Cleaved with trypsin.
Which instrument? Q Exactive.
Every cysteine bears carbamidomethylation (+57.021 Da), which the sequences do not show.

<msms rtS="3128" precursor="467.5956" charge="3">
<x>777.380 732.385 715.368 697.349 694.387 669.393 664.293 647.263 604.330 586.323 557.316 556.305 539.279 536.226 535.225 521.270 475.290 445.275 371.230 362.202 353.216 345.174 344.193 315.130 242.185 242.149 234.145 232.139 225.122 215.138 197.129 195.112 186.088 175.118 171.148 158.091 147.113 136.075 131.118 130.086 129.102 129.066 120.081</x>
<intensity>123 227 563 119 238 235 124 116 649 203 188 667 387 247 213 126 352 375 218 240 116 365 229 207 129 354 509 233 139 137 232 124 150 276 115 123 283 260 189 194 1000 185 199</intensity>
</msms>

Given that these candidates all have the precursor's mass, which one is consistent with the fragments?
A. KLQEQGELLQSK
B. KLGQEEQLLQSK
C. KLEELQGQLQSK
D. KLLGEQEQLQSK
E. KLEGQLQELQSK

Candidate E: KLEGQLQELQSK.

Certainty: almost certain, 99%
Labelled peaks: 129.102 = y1-H2O, 130.086 = y1-NH3, 147.113 = y1, 158.091 = internal GQ-CO, 186.088 = internal GQ, 234.145 = y2, 242.149 = internal QL, 242.185 = b2, 315.130 = internal EGQ, 344.193 = y3-H2O, 345.174 = y3-NH3, 353.216 = b3-H2O, 362.202 = y3, 371.230 = b3, 475.290 = y4, 539.279 = b5-NH3, 556.305 = b5, 586.323 = y5-H2O, 604.330 = y5, 669.393 = b6, 715.368 = y6-NH3, 732.385 = y6